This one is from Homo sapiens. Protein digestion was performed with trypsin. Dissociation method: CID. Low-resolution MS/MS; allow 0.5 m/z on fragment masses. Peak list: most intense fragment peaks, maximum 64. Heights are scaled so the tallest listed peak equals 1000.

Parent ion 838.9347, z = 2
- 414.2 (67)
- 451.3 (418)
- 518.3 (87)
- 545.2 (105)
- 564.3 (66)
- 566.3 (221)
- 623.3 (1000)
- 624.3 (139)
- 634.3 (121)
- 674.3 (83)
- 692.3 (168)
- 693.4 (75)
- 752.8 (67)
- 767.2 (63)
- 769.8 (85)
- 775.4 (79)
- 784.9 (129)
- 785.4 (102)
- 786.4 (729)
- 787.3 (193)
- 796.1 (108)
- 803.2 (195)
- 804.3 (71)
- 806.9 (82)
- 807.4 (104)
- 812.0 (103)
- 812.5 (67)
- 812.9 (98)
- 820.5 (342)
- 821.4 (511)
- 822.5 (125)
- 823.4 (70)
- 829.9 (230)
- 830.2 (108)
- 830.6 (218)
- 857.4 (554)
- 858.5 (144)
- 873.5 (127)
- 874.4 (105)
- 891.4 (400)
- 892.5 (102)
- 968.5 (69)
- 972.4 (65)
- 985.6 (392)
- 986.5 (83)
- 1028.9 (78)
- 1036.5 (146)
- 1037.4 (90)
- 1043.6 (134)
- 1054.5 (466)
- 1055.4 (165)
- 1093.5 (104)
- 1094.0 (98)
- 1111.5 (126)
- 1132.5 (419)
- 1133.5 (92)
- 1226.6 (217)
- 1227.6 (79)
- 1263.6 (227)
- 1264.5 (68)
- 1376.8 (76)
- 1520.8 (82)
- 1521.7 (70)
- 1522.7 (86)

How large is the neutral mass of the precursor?
1675.855 Da [(m/z − 1.00728) × 2].

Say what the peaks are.
451.3 = y1 | 566.3 = y2 | 623.3 = y3 | 786.4 = y4 | 857.4 = y5 | 985.6 = y6 | 1132.5 = y7 | 1263.6 = y8 | 1376.8 = y9 | 752.8 = y10++ | 414.2 = b4 | 545.2 = b5 | 692.3 = b6 | 820.5 = b7 | 891.4 = b8 | 1054.5 = b9 | 1111.5 = b10 | 1226.6 = b11 | 968.5 = y6-NH3 | 674.3 = b6-H2O | 803.2 = b7-NH3 | 1036.5 = b9-H2O | 1093.5 = b10-H2O | 829.9 = parent-H2O++ | 624.3 = y3 isotope | 693.4 = b6 isotope | 787.3 = y4 isotope | 804.3 = b7-NH3 isotope | 858.5 = y5 isotope | 892.5 = b8 isotope | 986.5 = y6 isotope | 1055.4 = b9 isotope | 1133.5 = y7 isotope | 1227.6 = b11 isotope | 1264.5 = y8 isotope

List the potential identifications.
TAQIMFQAYGDK(+304.21)
P(correct): 0.99

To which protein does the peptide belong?
Acetyl-CoA carboxylase 1 (ACACA, Q13085), residues 1553 to 1564.